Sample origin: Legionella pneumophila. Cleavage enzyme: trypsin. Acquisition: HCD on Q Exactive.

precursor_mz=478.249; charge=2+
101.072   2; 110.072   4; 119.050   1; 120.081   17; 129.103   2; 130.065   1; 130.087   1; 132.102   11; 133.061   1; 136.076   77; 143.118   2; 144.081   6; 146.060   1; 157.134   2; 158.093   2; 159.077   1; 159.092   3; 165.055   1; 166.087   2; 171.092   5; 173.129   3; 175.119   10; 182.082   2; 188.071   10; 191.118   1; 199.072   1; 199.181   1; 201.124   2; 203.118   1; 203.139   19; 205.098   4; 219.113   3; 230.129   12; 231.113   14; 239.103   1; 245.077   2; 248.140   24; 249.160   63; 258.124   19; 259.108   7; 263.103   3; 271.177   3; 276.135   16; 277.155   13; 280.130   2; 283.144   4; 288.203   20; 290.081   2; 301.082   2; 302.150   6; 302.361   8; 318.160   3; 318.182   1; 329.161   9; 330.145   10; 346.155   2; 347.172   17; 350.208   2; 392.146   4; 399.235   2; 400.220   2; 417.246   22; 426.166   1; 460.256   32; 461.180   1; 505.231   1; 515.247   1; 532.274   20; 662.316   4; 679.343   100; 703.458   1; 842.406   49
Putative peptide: IYFDELR
Assignment confidence: high
Modifications: none
Chemical formula: C45H66N10O13
Calculated mass: 954.4811 Da
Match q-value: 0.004
Order not fixed by the main ion series: none
What each peak is: 175.119 -> y1; 288.203 -> y2; 417.246 -> y3; 532.274 -> y4; 679.343 -> y5; 842.406 -> y6; 277.155 -> b2; 158.093 -> y1-NH3; 271.177 -> y2-NH3; 399.235 -> y3-H2O; 400.220 -> y3-NH3; 515.247 -> y4-NH3; 258.124 -> y4-NH3^2+; 662.316 -> y5-NH3; 249.160 -> a2; 245.077 -> internal-DE; 263.103 -> internal-FD; 392.146 -> internal-FDE; 426.166 -> internal-YFD; 505.231 -> internal-FDEL; 120.081 -> imm(F); 136.076 -> imm(Y)